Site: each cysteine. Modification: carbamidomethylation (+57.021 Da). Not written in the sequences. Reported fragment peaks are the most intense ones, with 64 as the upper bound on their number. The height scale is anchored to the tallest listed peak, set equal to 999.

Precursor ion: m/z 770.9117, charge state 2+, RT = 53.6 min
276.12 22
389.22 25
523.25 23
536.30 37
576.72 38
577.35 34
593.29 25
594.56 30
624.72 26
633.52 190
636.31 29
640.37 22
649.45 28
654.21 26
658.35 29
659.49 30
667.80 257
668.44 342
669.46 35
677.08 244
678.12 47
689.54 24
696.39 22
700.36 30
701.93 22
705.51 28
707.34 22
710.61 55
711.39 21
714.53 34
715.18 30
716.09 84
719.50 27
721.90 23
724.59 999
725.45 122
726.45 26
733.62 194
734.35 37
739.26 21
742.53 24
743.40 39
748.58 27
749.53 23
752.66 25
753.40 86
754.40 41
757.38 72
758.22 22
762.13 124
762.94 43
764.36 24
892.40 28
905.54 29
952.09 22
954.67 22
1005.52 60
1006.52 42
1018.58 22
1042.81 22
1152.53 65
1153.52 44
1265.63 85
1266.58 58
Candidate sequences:
* HDAAQLQQLFLSLG - 99%
Molecular formula: C69H109N19O21 | Theoretical neutral mass: 1539.8045 Da | Precursor mass error: +2.8 ppm | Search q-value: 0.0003 | Order not shown by the fragments: H1-Q5
Interpreted peaks:
- b13-H2O²⁺, 724.59
- b12-H2O²⁺, 667.80
- b12²⁺, 677.08
- b13²⁺, 733.62
- b11²⁺, 633.52
- p-H2O²⁺, 762.13
- b11, 1265.63
- b10, 1152.53
- b9, 1005.52
- b11 13C, 1266.58
- b10 13C, 1153.52
- b9 13C, 1006.52
- y5, 536.30
- b6, 636.31
- y8, 905.54
- y6, 649.45
- b8, 892.40
- y4, 389.22
- b7, 764.36
- b5, 523.25
- y3, 276.12
- y9, 1018.58

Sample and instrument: Sample conditions: run type: standard; material: synthetic tryptic peptide pool. Recorded with CID fragmentation (instrument: Orbitrap Fusion ETD). The fragment scans are low resolution (about ±0.5 m/z). These are synthetic peptides, not a digest.